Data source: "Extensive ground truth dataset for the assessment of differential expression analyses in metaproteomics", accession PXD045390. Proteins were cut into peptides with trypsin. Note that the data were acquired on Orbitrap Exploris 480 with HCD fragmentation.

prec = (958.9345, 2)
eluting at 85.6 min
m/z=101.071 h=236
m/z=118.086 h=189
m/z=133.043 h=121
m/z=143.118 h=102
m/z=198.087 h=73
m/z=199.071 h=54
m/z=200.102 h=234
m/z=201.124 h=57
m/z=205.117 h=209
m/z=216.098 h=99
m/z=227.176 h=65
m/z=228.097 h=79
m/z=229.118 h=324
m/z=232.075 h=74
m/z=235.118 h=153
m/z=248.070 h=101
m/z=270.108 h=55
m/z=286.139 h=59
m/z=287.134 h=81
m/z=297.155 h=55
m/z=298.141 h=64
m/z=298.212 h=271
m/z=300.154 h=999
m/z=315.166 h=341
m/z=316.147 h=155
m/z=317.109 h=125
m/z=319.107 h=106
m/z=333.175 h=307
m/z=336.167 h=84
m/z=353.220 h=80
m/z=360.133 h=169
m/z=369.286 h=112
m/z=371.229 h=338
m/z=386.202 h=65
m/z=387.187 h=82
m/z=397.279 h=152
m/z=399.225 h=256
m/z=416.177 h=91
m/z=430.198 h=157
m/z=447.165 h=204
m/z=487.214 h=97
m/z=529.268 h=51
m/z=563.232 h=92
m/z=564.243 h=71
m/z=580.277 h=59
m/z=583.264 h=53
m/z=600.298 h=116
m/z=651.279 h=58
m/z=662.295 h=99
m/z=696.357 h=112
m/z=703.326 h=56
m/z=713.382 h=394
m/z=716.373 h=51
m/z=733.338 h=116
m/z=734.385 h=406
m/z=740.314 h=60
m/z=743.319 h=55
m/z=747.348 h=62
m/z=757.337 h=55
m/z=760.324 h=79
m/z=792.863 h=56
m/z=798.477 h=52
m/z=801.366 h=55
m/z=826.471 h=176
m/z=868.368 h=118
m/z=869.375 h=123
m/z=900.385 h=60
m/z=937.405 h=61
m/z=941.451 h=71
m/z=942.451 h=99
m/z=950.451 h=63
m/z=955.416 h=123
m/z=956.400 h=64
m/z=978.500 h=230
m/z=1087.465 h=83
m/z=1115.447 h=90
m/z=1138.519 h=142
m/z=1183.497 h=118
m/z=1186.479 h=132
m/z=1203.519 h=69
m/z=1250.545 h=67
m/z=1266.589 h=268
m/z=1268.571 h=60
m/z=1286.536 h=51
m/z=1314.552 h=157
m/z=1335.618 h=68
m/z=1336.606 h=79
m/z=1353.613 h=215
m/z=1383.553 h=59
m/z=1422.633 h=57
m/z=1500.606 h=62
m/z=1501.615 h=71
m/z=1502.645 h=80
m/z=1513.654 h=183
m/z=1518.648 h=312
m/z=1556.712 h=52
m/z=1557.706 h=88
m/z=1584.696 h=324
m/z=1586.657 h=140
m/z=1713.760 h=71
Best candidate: LDAVPHTPFC[Carbamidomethyl]QSC[Carbamidomethyl]AQSV - 99%
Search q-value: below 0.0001
Residues whose order the peaks leave open: L1-D2, P5-T7, P8-F9
Fragment ions:
y1 118.086
y2 205.117
y3 333.175
y5 564.243
y6 651.279
y10 1183.497
y13 1518.648
b2 229.118
b3 300.154
b4 399.225
b7 734.385
b9 978.500
b10 1138.519
b11 1266.589
b12 1353.613
b13 1513.654
b13(2+) 757.337
b14 1584.696
b14(2+) 792.863
b16(2+) 900.385
y3-H2O 315.166
y3-NH3 316.147
y4-H2O 386.202
y4-NH3 387.187
y13-H2O 1500.606
y13-NH3 1501.615
b7-H2O 716.373
b12-H2O 1335.618
b12-NH3 1336.606
a2 201.124
a4 371.229
QS-H2O internal 198.087
AQ internal 200.102
QS internal 216.098
C[Carbamidomethyl]A internal 232.075
PH internal 235.118
SC[Carbamidomethyl] internal 248.070
DAV internal 286.139
AQS internal 287.134
SC[Carbamidomethyl]A internal 319.107
PHT internal 336.167
C[Carbamidomethyl]AQ internal 360.133
QSC[Carbamidomethyl]A internal 447.165
PHTPFC[Carbamidomethyl] internal 740.314
imm. Q 101.071
imm. C(cam) 133.043